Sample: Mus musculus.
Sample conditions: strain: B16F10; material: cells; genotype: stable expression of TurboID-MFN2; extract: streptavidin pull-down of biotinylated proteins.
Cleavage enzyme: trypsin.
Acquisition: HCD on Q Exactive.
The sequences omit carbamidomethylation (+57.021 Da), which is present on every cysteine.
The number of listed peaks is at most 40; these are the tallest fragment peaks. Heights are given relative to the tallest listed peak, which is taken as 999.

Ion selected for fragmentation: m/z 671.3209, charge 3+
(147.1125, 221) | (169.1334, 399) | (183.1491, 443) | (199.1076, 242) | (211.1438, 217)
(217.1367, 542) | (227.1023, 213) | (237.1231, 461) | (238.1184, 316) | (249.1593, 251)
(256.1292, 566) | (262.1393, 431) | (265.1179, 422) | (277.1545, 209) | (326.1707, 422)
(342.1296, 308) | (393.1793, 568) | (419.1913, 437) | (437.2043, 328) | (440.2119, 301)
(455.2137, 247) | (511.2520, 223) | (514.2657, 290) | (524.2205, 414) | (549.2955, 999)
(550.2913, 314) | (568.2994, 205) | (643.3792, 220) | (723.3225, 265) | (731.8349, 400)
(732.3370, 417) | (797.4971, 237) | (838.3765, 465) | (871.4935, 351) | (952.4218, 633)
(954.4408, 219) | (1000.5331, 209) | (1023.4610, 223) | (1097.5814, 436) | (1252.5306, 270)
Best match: ATTYIPLDNANSNLMMDK (99%)
Calculated mass: 2010.9391 Da | Precursor error: +0.9 ppm | Share of listed intensity explained: 48% | Cleavages seen: 10 of 17 | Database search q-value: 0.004 | Taxon: Mus musculus | Measured neutral mass: 2010.941 Da | Order not fixed by the main ion series: A1-Y4, P6-L7, D8-N9, S12-L14
Annotation: 952.4218 y8, 393.1793 y3, 256.1292 b3-H2O, 838.3765 y7, 419.1913 b4-H2O, 262.1393 y2, 326.1707 internal-PLD, 732.3370 y13++ 13C, 524.2205 y4, 731.8349 y13++, 437.2043 b4, 550.2913 b5, 440.2119 internal-PLDN, 1252.5306 y11, 723.3225 y13-NH3++, 511.2520 internal-PLDNA, 1023.4610 y9, 147.1125 y1